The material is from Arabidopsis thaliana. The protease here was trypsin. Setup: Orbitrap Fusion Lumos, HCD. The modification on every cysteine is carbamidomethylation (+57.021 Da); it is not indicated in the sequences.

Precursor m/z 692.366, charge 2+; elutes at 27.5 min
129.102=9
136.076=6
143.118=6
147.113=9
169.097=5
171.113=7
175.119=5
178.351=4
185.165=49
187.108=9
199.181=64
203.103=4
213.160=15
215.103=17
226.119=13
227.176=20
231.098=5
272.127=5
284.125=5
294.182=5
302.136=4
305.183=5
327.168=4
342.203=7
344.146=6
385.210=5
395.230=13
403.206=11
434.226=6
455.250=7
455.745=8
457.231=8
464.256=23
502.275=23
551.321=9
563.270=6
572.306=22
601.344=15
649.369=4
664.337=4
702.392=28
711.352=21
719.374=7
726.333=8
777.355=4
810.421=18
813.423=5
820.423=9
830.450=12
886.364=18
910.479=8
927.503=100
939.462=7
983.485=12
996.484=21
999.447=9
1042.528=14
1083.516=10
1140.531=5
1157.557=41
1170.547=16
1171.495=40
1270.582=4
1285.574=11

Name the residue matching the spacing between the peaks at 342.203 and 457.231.
Gap: 115.028 | Match: aspartate (D) | Residue mass: 115.027

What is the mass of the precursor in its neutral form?
The expression (m/z − 1.00728) × 2 evaluates to 1382.717 Da.

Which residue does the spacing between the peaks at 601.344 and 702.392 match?
The spacing comes out at 101.048. That corresponds to threonine (T), residue mass 101.048.

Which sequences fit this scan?
- LIDDPQTVVNNR (prob. 0.99)

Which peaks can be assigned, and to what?
y(8) 927.503; a(2) 199.181; y(10) 1157.557; y(6) 702.392; y(8)²⁺ 464.256; y(4) 502.275; b(2) 227.176; y(5) 601.344; y(9) 1042.528; int PQ 226.119; y(7) 830.450; y(3) 403.206; y(8)-NH3²⁺ 455.745; b(4) 457.231; y(8)-NH3 910.479; b(3) 342.203; y(8)-H2O²⁺ 455.250; int IDD 344.146; y(10)-NH3 1140.531; y(1) 175.119; y(7)-NH3 813.423; int PQT 327.168; b(6)-H2O 664.337
Probable second peptide in the scan: VDSSGEVCGVTFK [z=2] - y(1) 147.113; b(2) 215.103; y(2) 294.182; b(3) 302.136; y(3) 395.230; y(5) 551.321; y(6) 711.352; y(7) 810.421; y(8) 939.462; y(9) 996.484; y(10) 1083.516; y(11) 1170.547; y(12) 1285.574